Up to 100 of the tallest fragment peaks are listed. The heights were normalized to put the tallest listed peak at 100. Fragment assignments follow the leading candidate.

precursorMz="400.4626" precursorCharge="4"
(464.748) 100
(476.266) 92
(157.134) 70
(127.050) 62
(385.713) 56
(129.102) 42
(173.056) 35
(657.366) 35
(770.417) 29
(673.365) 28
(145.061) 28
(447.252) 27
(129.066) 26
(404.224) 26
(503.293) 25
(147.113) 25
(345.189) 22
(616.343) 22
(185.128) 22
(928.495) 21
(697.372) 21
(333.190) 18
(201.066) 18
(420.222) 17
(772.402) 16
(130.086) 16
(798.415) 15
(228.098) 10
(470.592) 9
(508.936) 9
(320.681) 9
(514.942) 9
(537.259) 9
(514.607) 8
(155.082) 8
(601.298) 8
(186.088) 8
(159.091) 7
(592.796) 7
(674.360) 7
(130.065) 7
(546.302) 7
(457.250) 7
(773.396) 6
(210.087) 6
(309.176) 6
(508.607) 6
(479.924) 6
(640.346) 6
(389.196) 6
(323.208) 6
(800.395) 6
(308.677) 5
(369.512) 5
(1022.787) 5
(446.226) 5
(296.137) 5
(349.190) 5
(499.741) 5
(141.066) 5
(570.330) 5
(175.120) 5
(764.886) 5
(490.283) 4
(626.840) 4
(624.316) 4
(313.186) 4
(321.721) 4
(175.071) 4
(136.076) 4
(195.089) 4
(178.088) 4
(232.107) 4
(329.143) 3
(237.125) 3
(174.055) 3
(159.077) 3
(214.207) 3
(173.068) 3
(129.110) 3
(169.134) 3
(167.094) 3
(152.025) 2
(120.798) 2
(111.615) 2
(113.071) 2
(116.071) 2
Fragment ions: y1 (147.113) | y2 (333.190) | y3 (420.222) | y5 (616.343) | y5++ (308.677) | y6 (673.365) | y7 (770.417) | y7++ (385.713) | y12+++ (447.252) | y13+++ (476.266) | y14+++ (514.607) | b2 (173.056) | y1-H2O (129.102) | y1-NH3 (130.086) | a2 (145.061) | int(PSK) (313.186) | int(STR) (345.189) | int(PGPVSW) (624.316) | imm(W) (159.091) | y14+++ isotope (514.942)
ID: GDSTRPSKPGPVSWK (0.99)
Formula: C70H111N21O22
Theoretical neutral mass: 1597.8213 Da
Mass error: +0.0 ppm
Species: Homo sapiens
Order not fixed by the main ion series: T4-K8, P11-V12

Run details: Sample organism: Homo sapiens. Experimental condition: run type: fraction series; strain: Hep3B; material: cells; health: hepatocellular carcinoma; method: Q Exactive, data-dependent LC-MS/MS; fraction: fraction 5. Fragmentation method: HCD.